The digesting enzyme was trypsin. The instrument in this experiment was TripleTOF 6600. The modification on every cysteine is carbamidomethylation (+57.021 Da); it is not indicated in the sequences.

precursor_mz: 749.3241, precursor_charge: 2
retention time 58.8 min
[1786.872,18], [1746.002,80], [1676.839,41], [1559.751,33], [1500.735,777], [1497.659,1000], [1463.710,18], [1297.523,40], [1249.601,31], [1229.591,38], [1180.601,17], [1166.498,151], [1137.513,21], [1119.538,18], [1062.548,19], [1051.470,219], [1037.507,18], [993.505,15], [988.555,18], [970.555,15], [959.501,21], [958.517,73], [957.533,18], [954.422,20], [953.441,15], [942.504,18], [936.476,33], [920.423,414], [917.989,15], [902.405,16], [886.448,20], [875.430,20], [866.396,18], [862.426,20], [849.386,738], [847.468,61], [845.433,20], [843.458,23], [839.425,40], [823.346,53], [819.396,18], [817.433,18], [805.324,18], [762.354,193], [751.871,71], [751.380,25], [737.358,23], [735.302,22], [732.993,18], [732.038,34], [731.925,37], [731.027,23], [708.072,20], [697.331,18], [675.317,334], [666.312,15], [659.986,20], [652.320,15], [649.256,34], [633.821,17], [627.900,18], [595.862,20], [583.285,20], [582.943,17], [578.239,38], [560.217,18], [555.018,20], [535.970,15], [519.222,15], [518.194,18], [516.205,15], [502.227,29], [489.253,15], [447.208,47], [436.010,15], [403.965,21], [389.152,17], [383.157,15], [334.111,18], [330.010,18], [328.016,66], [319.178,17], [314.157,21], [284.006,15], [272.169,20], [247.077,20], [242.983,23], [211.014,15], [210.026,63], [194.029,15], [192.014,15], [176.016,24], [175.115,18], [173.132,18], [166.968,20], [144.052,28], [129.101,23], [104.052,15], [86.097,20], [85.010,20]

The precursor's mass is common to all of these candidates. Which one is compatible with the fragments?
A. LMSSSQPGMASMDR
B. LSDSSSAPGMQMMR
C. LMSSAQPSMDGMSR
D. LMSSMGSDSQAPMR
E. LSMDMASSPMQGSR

The answer is E.

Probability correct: 0.98
Labelled peaks: 86.097 (Imm-L/I), 104.052 (Imm-M), 173.132 (a2), 314.157 (b3-H2O), 319.178 (y3), 560.217 (b5-H2O), 578.239 (b5), 649.256 (b6), 675.317 (y6), 762.354 (y7), 805.324 (b8-H2O), 823.346 (b8), 849.386 (y8), 902.405 (y9-H2O), 920.423 (y9), 1051.470 (y10), 1166.498 (y11), 1297.523 (y12)